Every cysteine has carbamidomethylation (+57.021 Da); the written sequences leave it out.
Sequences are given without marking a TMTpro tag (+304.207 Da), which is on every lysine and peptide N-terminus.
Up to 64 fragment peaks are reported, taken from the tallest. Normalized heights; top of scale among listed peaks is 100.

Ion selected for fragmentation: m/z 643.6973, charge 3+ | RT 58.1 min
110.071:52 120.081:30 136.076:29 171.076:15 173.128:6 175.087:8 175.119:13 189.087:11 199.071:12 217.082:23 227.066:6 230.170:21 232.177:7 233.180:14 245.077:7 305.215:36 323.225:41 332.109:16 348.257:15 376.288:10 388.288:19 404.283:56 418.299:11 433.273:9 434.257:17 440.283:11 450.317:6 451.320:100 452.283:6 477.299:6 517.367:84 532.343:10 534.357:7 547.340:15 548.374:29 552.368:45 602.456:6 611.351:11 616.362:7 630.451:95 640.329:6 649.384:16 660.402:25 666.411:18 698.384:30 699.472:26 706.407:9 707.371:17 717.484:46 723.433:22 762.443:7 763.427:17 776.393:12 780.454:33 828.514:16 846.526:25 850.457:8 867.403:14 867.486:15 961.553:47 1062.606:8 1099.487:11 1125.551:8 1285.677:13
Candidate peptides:
  VLLSEDTSGGNTK, probability 99%
Mods: only the fixed ones; Error: -0.6 ppm; Share of listed intensity explained: 61%; Bond coverage: 12 of 12; Source protein: Isoform 1 of Natural resistance-associated macrophage protein 2 (Slc11a2, O54902-2); Position in protein: 549-561; Order not fixed by the main ion series: none
Interpreted peaks:
| m/z | ion |
|---|---|
| 451.320 | y1 |
| 552.368 | y2 |
| 666.411 | y3 |
| 723.433 | y4 |
| 780.454 | y5 |
| 867.486 | y6 |
| 404.283 | b1 |
| 517.367 | b2 |
| 630.451 | b3 |
| 717.484 | b4 |
| 846.526 | b5 |
| 961.553 | b6 |
| 1062.606 | b7 |
| 534.357 | y2-18 |
| 649.384 | y3-17 |
| 706.407 | y4-17 |
| 762.443 | y5-18 |
| 763.427 | y5-17 |
| 850.457 | y6-17 |
| 699.472 | b4-18 |
| 828.514 | b5-18 |
| 376.288 | a1 |
| 602.456 | a3 |
| 171.076 | internal-TS-18 |
| 189.087 | internal-TS |
| 199.071 | internal-SE-18 |
| 217.082 | internal-SE |
| 227.066 | internal-ED-18 |
| 245.077 | internal-ED |
| 332.109 | internal-SED |
| 305.215 | tag ion |

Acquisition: Sample from Rattus norvegicus. Sample details: material: hippocampus; time: aged (70 weeks old at start); tmt mix: ethanol gavage and water gavage rats; fraction: 4. Cleaved with trypsin. Mass spectrometer used: Q Exactive HF.